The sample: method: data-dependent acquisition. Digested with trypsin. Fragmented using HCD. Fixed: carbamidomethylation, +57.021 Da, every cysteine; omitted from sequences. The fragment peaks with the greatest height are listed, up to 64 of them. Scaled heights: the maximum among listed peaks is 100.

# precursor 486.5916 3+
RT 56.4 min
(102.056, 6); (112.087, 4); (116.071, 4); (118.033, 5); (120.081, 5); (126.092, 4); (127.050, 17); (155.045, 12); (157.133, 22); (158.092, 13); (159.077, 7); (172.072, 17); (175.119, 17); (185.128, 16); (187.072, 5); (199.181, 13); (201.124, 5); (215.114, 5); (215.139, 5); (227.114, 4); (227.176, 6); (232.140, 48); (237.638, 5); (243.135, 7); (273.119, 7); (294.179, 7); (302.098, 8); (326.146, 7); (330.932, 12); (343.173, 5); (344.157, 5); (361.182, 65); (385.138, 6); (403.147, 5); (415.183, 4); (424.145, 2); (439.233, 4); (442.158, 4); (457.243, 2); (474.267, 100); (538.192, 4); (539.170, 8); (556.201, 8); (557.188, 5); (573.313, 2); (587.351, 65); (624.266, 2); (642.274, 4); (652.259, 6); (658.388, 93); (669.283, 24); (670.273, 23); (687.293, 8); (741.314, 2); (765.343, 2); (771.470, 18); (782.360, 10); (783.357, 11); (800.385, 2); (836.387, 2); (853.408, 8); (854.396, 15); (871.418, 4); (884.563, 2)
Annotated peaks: 175.119 (y1), 232.140 (y2), 361.182 (y3), 474.267 (y4), 237.638 (y4++), 587.351 (y5), 294.179 (y5++), 658.388 (y6), 771.470 (y7), 884.563 (y8), 172.072 (b2), 273.119 (b3), 687.293 (b7), 800.385 (b8), 871.418 (b9), 158.092 (y1-NH3), 215.114 (y2-NH3), 343.173 (y3-H2O), 344.157 (y3-NH3), 457.243 (y4-NH3), 155.045 (b2-NH3), 442.158 (b5-NH3), 556.201 (b6-H2O), 557.188 (b6-NH3), 669.283 (b7-H2O), 670.273 (b7-NH3), 782.360 (b8-H2O), 783.357 (b8-NH3), 853.408 (b9-H2O), 854.396 (b9-NH3), 157.133 (LA-CO internal), 159.077 (TG internal), 185.128 (LA internal), 187.072 (GE internal), 199.181 (LL-CO internal), 215.139 (LE-CO internal), 227.176 (LL internal), 243.135 (LE internal), 302.098 (GEN[Deamidated] internal), 403.147 (TGEN[Deamidated] internal), 415.183 (GEN[Deamidated]L internal), 102.056 (imm E), 112.087 (imm R-NH3)
Peptide candidates:
#1 GNTGEN[Deamidated]LLALLEGR (medium)
Measured neutral mass: 1456.753 Da